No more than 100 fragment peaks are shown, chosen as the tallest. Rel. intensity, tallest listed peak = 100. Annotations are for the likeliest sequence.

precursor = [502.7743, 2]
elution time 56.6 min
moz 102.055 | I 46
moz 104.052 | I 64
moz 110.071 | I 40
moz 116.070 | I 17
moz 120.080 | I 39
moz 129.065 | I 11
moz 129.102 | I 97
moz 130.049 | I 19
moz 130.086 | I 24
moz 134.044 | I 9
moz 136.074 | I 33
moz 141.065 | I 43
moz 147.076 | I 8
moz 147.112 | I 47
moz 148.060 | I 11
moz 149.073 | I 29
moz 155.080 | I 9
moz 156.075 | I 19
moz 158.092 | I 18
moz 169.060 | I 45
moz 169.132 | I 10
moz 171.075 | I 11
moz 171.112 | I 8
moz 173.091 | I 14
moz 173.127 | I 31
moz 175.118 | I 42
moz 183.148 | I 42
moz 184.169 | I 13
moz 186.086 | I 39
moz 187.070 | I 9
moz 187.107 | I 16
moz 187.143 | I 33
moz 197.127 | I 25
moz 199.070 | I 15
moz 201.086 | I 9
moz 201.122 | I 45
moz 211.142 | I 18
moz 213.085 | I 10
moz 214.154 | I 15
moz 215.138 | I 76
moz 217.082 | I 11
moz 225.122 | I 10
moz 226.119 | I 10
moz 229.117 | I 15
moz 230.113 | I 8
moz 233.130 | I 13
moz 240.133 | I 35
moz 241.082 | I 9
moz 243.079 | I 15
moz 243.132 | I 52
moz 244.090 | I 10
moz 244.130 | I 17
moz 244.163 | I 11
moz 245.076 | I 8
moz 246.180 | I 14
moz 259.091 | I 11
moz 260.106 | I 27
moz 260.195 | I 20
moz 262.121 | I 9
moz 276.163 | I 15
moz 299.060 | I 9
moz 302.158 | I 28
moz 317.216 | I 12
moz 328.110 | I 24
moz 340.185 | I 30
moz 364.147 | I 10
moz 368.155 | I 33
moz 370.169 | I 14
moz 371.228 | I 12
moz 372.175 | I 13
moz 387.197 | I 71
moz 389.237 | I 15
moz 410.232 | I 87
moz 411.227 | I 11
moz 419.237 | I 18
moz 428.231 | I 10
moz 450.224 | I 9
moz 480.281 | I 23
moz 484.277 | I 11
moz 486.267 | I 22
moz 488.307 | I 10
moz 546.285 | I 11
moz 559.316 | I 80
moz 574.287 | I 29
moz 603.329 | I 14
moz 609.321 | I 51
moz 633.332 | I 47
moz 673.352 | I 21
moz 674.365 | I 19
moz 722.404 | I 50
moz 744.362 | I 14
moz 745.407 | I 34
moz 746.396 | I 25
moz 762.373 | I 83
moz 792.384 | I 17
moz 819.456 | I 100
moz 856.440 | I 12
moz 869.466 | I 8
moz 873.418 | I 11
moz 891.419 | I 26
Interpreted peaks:
147.11: y1 +K
246.18: y2 +V
317.22: y3 +A
480.28: y4 +Y
609.32: y5 +E
722.40: y6 +L
819.46: y7 +P
410.23: y7²⁺
186.09: b2 +AN
129.10: y1-H2O
130.09: y1-NH3
169.06: b2-NH3
158.09: a2
340.19: int(PLE)
364.15: int(EYA)
574.29: int(PLEYA)
673.35: int(PLEYAV)
102.06: immonium E
136.07: immonium Y
Top hit: ANPLEYAVK
Certainty: very strong, 99%
Elemental formula: C46H73N11O14; Precursor error: +0.2 ppm; Share of listed intensity explained: 30%; Bond coverage: 7 of 8; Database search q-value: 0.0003; Protein: Inosose dehydratase (iolE, A0ABX6JGB2); Residues: 280-288; Protein's organism: Blautia producta; Observed mass: 1003.534 Da; Residues whose order the peaks leave open: A1-N2

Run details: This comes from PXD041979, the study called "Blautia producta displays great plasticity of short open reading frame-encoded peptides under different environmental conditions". Organism: Blautia producta ATCC 27340 = DSM 2950. Sample details: strain: DSM 2950; genome: CP039126; material: cells; time: exponential phase; medium: YCFA; extract: low-molecular-weight fraction, basic depletion (ACN/TEAB). Protease used: trypsin. Fragmentation used: HCD.